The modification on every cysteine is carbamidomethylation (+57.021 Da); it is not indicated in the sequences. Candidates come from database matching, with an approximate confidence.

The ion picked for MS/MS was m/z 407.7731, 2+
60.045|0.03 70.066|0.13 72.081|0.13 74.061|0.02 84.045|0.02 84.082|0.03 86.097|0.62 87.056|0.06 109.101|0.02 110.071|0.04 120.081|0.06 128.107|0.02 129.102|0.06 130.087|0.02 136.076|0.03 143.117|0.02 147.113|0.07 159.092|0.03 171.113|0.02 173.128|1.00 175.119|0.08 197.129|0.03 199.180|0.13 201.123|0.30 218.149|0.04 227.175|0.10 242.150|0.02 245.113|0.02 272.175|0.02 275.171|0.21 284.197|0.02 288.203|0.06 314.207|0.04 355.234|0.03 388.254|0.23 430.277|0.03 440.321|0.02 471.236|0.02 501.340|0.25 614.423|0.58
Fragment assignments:
y(1) +K 147.113
y(2) +A 218.149
y(3) +G 275.171
y(4) +I 388.254
y(5) +L 501.340
y(6) +L 614.423
b(2) +SL 201.123
b(3) +L 314.207
y(1)-H2O 129.102
y(1)-NH3 130.087
a(1) 60.045
a(2) 173.128
internal-IG-CO 143.117
internal-IG 171.113
internal-LL-CO 199.180
internal-LL 227.175
internal-IGA 242.150
internal-LIG 284.197
internal-LIGA 355.234
Imm-K-NH3 84.082
Imm-L/I 86.097
Best hit: SLLLIGAK (99%)
Mods: none
Formula: C38H71N9O10
Calculated monoisotopic mass: 813.5324 Da
Bonds covered: 6 of 7
Protein: Ornithine carbamoyltransferase, catabolic (arcB, P08308)
Location: 172-179
Precursor neutral mass: 813.532 Da
Residues whose order the peaks leave open: S1-L2

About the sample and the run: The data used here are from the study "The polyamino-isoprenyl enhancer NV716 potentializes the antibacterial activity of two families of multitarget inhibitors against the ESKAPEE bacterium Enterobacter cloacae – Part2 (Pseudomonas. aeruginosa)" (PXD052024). The sample was taken from Pseudomonas aeruginosa BWHPSA046. Experimental condition: strain: PAO1; material: total cell lysate; extract: streptavidin enrichment of desthiobiotin-clicked proteins. The protein sample was treated with trypsin for digestion. Measured on Q Exactive Plus. The software merged each recognised isotope cluster into one peak at charge 1.